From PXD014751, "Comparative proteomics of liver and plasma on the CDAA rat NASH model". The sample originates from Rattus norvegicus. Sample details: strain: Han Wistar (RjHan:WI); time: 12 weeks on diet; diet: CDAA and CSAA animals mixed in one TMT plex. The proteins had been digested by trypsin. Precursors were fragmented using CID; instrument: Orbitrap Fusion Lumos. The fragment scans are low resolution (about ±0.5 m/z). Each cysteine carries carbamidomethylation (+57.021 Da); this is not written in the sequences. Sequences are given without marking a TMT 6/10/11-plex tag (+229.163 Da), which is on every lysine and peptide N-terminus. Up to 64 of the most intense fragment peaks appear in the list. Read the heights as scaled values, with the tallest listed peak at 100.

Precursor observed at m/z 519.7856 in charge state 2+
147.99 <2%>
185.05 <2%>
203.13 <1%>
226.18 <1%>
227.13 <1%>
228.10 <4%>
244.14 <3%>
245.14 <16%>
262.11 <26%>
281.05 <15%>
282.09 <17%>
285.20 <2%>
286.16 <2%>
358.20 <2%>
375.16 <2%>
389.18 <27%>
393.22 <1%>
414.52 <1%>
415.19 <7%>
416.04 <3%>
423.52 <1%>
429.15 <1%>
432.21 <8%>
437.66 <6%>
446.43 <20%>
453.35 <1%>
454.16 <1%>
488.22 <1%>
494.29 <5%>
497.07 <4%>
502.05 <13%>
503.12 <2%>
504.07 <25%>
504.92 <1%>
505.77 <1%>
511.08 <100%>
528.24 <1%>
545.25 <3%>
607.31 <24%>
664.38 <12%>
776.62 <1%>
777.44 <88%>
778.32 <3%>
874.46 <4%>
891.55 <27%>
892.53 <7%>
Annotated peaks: {"244.14": "y(2)-H2O", "245.14": "y(2)-NH3", "262.11": "y(2)", "358.20": "y(3)-NH3", "375.16": "y(3)", "415.19": "y(4)-NH3", "416.04": "y(4)-NH3+i", "432.21": "y(4)", "494.29": "b(2)", "511.08": "precursor-H2O²⁺", "545.25": "y(5)", "607.31": "b(3)", "664.38": "b(4)", "777.44": "b(5)", "778.32": "b(5)+i", "874.46": "b(6)-NH3", "891.55": "b(6)", "892.53": "b(6)+i"}
Top hit: YTIGLNE
Chance of being right: 99%
Alternatives: none
Elemental formula: C44[13C]4H76N9[15N]O15 | Calculated mass: 1037.5596 Da | Backbone bonds with an ion: 5 of 6 | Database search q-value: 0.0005 | Precursor neutral mass: 1037.557 Da